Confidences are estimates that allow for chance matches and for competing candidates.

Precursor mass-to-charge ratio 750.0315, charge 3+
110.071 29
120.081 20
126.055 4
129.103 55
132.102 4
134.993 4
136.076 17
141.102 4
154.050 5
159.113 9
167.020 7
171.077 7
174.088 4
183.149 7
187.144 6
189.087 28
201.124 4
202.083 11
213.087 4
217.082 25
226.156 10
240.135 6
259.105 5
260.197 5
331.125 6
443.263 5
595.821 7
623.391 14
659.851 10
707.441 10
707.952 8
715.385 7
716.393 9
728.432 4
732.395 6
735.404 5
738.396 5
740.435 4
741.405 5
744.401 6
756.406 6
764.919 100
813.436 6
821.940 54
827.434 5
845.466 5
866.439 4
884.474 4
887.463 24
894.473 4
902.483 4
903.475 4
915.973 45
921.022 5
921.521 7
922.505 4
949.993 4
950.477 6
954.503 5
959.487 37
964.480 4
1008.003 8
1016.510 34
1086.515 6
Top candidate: SENSGMNPIQTMTEVRARQV (highly likely, 90%)
Molecular formula: C90H154N30O33S2 | Mass error: -0.4 ppm | Matched intensity: 54% | Bonds covered: 9 of 19 | Source protein: T-complex protein 1 subunit epsilon (CCT5, P48643) | Organism: Homo sapiens
Fragment assignments: 764.919 = y13^2+; 821.940 = y14^2+; 915.973 = y16^2+; 959.487 = y17^2+; 1016.510 = y18^2+; 189.087 = a2; 217.082 = b2; 887.463 = y15^2+; 202.083 = int. NS; 659.851 = y11^2+; 716.393 = y12^2+; 1008.003 = y18-NH3^2+; 595.821 = y10^2+; 331.125 = b3; 756.406 = y13-NH3^2+; 950.477 = y17-H2O^2+; 259.105 = int. NSG; 174.088 = int. NS-CO

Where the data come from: Species in the dataset: Escherichia coli and Homo sapiens. The study asks whether proteasome-derived peptides act as antimicrobial defense peptides and how proteasome composition changes during bacterial infection. A549 lung epithelial cells were infected with Salmonella enterica for 1 or 4 hours in triplicate and analysed by whole-cell shotgun proteomics, peptidomics of proteasome-derived peptides (MAPP) and proteasome pull-down proteomics. Sample conditions: strain: A549; material: cells. Enzyme: none (no digestion step). MS instrument: Orbitrap Exploris 480 | fragmentation: HCD.